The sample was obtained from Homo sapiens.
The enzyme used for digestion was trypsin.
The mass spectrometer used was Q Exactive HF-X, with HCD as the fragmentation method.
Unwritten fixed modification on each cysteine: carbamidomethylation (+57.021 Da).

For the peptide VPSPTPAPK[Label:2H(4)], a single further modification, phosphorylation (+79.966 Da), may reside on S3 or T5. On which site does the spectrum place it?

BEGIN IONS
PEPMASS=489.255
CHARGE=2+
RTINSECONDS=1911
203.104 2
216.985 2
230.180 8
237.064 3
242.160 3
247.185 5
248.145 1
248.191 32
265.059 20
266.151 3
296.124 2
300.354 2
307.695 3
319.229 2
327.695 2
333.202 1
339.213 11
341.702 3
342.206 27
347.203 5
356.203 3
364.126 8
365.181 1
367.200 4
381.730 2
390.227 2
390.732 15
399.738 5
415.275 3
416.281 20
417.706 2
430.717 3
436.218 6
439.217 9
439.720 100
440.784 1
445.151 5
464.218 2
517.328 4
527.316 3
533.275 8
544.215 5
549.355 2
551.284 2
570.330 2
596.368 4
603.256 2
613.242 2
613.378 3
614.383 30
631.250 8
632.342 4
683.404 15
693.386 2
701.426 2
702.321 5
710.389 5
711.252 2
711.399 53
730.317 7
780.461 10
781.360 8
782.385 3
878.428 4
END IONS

Placement on S3 fits b3 at 364.126, y5 at 517.328 and y6 at 614.383; placement on T5 does not. Localized to S3: VPS[Phospho]PTPAPK[Label:2H(4)].

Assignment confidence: almost certain
Ion assignments:
248.191  y2 +PK[Label:2H(4)]
319.229  y3 +A
416.281  y4 +P
517.328  y5 +T
614.383  y6 +P
307.695  y6^2
878.428  y8 +PS[Phospho]
439.720  y8^2
364.126  b3 +VPS[Phospho]
730.317  b7
230.180  y2-18
596.368  y6-18
683.404  y7-98
342.206  y7-98^2
780.461  y8-98
390.732  y8-98^2
430.717  y8-18^2
266.151  b3-98
544.215  b5-18
632.342  b7-98
702.321  a7
237.064  internal-PS[Phospho]-28
265.059  internal-PS[Phospho]
367.200  internal-PTPA
631.250  internal-PS[Phospho]PTPA